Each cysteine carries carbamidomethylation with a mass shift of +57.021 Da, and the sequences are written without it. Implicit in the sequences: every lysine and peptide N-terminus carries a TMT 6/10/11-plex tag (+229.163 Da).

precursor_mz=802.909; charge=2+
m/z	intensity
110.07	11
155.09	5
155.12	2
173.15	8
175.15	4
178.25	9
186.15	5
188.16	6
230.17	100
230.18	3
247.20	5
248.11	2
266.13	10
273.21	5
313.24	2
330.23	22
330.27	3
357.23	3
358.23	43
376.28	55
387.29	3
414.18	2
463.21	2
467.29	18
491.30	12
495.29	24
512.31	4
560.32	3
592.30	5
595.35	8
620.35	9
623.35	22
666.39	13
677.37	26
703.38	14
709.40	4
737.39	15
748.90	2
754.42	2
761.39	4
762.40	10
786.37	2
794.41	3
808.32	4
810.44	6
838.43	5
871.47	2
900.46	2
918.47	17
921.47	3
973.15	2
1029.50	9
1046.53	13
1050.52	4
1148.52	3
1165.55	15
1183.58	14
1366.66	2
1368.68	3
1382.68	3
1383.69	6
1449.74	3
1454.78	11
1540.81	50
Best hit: QHQNTM(+15.99)EDK, 0.99
Mods: oxidation on M6 | Calculated monoisotopic mass: 1603.8030 Da | Explained intensity: 61% | Backbone bonds with an ion: 8 of 8 | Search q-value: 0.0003 | Source protein: DNA-dependent protein kinase catalytic subunit (PRKDC, P78527) | Location: 2351-2359 | Organism: Homo sapiens | Precursor neutral mass: 1603.803 Da | Order not fixed by the main ion series: none
Ion assignments:
110.07	11	immonium H
155.09	5	n/a
155.12	2	n/a
173.15	8	n/a
175.15	4	n/a
178.25	9	n/a
186.15	5	n/a
188.16	6	n/a
230.17	100	tag ion
230.18	3	n/a
247.20	5	n/a
248.11	2	n/a
266.13	10	n/a
273.21	5	n/a
313.24	2	n/a
330.23	22	a_1
330.27	3	n/a
357.23	3	n/a
358.23	43	b_1
376.28	55	y_1
387.29	3	n/a
414.18	2	n/a
463.21	2	n/a
467.29	18	a_2
491.30	12	y_2
495.29	24	b_2
512.31	4	n/a
560.32	3	n/a
592.30	5	n/a
595.35	8	a_3
620.35	9	y_3
623.35	22	b_3
666.39	13	n/a
677.37	26	n/a
703.38	14	y_4-CH4SO
709.40	4	a_4
737.39	15	b_4
748.90	2	n/a
754.42	2	n/a
761.39	4	n/a
762.40	10	n/a
786.37	2	n/a
794.41	3	n/a
808.32	4	n/a
810.44	6	a_5
838.43	5	b_5
871.47	2	n/a
900.46	2	n/a
918.47	17	y_6-CH4SO
921.47	3	n/a
973.15	2	n/a
1029.50	9	n/a
1046.53	13	y_7-CH4SO
1050.52	4	b_7-CH4SO
1148.52	3	n/a
1165.55	15	b_8-CH4SO
1183.58	14	n/a
1366.66	2	n/a
1368.68	3	n/a
1382.68	3	n/a
1383.69	6	n/a
1449.74	3	n/a
1454.78	11	n/a
1540.81	50	n/a

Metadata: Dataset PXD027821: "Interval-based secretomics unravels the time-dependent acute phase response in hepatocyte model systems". Organism(s): Homo sapiens. The sample: material: secretome (cell culture supernatant). Digestion of the proteins employed trypsin. Note that the instrument was Q Exactive.